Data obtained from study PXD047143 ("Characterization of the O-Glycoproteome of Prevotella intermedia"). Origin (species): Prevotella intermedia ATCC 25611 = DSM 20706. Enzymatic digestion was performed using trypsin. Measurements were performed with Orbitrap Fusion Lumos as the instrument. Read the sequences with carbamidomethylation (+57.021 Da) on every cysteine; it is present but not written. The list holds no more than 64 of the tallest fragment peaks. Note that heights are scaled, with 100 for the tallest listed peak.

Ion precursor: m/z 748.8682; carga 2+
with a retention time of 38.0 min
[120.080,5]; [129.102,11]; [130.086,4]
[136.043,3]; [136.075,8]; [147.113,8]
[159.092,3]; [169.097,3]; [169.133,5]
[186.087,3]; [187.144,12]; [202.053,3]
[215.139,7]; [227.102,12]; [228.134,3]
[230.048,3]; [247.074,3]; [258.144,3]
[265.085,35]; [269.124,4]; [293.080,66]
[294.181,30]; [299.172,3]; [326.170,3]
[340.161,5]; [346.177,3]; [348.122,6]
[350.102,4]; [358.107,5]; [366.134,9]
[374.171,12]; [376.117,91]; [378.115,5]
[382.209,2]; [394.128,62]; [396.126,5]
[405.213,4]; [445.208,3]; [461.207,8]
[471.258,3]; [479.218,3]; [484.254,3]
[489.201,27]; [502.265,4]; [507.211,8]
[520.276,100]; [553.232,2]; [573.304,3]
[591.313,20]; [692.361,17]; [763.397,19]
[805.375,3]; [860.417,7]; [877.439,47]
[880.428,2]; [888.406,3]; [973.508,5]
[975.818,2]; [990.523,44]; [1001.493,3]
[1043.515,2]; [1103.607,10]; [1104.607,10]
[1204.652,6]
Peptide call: M[Dioxidation]ETIINATAPEFK
Confidence in the match: 0.85
Alternative assignments: something unlisted (prob. 0.15)
Elemental formula: C65H105N15O23S
Monoisotopic mass: 1495.7228 Da
Precursor mass error: -0.7 ppm
Species: Prevotella intermedia
Residues the ladder does not order: M1-E2, P10-E11
Annotation:
| m/z | ion |
|---|---|
| 147.11 | y1 +K |
| 294.18 | y2 +F |
| 520.28 | y4 +PE |
| 591.31 | y5 +A |
| 692.36 | y6 +T |
| 763.40 | y7 +A |
| 877.44 | y8 +N |
| 990.52 | y9 +I |
| 1103.61 | y10 +I |
| 1204.65 | y11 +T |
| 293.08 | b2 +M[Dioxidation]E |
| 394.13 | b3 +T |
| 507.21 | b4 +I |
| 805.38 | b7 +INA |
| 129.10 | y1-H2O |
| 130.09 | y1-NH3 |
| 405.21 | y3-H2O |
| 502.27 | y4-H2O |
| 573.30 | y5-H2O |
| 860.42 | y8-NH3 |
| 376.12 | b3-H2O |
| 489.20 | b4-H2O |
| 888.41 | b8-H2O |
| 136.04 | a1 |
| 265.09 | a2 |
| 366.13 | a3 |
| 479.22 | a4 |
| 169.10 | internal AP |
| 186.09 | internal NA |
| 187.14 | internal TI-CO |
| 215.14 | internal TI |
| 227.10 | internal PE |
| 228.13 | internal IN |
| 299.17 | internal INA |
| 374.17 | internal PEF |
| 445.21 | internal APEF |
| 120.08 | imm(F) |
| 1104.61 | y10 M+1 |